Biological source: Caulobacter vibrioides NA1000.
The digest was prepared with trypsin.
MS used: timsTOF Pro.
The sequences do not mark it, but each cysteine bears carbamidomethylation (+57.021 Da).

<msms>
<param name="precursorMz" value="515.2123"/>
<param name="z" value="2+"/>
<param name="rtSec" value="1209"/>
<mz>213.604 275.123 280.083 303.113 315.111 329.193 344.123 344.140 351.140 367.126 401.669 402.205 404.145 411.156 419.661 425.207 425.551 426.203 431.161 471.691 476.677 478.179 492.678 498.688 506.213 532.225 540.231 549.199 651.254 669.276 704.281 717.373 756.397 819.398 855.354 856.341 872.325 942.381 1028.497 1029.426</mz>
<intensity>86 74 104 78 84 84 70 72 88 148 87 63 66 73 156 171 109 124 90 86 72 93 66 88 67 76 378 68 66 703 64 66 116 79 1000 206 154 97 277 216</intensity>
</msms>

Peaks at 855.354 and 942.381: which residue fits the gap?
Peak-to-peak difference 87.027; matches serine (S), residue mass 87.032.

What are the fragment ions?
y3 +YDK at 425.21 | y4 +D at 540.23 | y5 +E at 669.28 | y6 +W at 855.35 | y7 +S at 942.38 | y7²⁺ at 471.69 | y5-H2O at 651.25 | y6-NH3²⁺ at 419.66 | parent-H2O²⁺ at 506.21

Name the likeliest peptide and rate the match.
SSWEDYDK
Certainty: 0.99
Other possibilities: -

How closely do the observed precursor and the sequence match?
Error +1.3 ppm vs. calculated m/z 515.2116.